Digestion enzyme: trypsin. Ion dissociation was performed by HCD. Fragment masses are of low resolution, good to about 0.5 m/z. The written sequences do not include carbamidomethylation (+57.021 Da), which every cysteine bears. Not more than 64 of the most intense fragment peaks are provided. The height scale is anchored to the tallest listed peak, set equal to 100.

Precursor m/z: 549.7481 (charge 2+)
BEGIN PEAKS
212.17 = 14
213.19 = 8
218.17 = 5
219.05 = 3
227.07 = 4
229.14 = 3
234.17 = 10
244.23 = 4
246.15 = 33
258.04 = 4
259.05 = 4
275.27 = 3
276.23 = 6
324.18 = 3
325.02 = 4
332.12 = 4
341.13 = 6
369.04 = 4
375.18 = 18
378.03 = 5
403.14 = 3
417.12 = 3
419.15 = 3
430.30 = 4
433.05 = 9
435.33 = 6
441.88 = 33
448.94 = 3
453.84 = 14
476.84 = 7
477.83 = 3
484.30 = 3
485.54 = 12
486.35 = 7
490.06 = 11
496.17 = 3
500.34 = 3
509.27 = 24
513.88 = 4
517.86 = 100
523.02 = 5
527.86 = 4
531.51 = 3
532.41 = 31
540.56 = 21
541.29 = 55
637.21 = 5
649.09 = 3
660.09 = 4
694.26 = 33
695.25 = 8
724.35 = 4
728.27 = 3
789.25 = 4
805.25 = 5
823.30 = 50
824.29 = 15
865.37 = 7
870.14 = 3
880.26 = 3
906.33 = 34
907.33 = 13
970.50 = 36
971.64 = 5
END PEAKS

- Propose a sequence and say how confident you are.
  KM[Oxidation]EGFDEAR (0.99)

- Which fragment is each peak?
  y7 823.30, y8 970.50, b8-H2O 906.33, y2 246.15, y6 694.26, prec-H2O++ 540.56, y3 375.18, y7 isotope 824.29, b8-H2O++ 453.84, y8++ 485.54, y4 490.06, y6 isotope 695.25, b2 276.23, y7-H2O 805.25, y8 isotope 971.64, y5 637.21, b2-NH3 259.05, b2-H2O 258.04, b6 724.35, y2-NH3 229.14

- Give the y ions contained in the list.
  y2, y3, y4, y5, y6, y7 and y8.